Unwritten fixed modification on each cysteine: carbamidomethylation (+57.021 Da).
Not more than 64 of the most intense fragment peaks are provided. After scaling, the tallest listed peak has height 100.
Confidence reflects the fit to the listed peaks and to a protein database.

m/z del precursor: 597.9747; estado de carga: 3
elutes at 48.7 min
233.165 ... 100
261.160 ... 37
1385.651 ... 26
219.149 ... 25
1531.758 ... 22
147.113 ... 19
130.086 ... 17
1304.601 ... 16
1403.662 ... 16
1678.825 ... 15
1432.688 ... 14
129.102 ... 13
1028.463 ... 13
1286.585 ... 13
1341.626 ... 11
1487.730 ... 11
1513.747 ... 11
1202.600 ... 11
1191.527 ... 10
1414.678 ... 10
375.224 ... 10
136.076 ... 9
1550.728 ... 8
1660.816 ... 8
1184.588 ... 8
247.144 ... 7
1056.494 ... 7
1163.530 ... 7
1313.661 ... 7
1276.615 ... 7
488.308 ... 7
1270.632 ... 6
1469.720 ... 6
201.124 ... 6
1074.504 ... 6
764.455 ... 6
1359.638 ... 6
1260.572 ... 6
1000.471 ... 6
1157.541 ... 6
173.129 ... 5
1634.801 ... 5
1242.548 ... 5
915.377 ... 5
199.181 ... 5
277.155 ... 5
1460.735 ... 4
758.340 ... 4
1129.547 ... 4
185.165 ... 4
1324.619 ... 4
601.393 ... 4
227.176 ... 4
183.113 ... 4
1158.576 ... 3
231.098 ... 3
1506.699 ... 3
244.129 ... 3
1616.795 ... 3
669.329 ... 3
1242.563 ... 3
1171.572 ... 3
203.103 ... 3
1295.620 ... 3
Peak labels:
mz,ion
129.102,y1-H2O
130.086,y1-NH3
136.076,imm(Y)
147.113,y1
173.129,VT-CO internal
183.113,VT-H2O internal
199.181,LL-CO internal
201.124,VT internal
203.103,TE-CO internal
219.149,FV-CO internal
227.176,LL internal
231.098,TE internal
233.165,a2
244.129,y2-H2O
247.144,FV internal
261.160,b2
277.155,YL internal
375.224,y3
488.308,y4
601.393,y5
764.455,y6
1000.471,a9
1028.463,b9
1163.530,a10
1184.588,y10-H2O
1191.527,b10
1202.600,y10
1276.615,a11
1304.601,b11
1414.678,y12-H2O
1432.688,y12
1513.747,y13-H2O
1531.758,y13
1660.816,y14-H2O
1678.825,y14
Peptide call: LFVTEGTLEYLLLDK, carrying a calcium ion in place of two protons (+37.947 Da) at an undetermined site (confidence 90%)
Taxon: Plasmodium falciparum

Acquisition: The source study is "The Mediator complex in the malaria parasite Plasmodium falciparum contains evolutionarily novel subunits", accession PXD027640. Material from Plasmodium falciparum 3D7 was analysed. Sample details: strain: 3D7; genotype: PfMed31 HA-tagged; treatment: bait: PfMed31-HA. Digestion of the proteins employed trypsin. Note that the instrument was Q Exactive.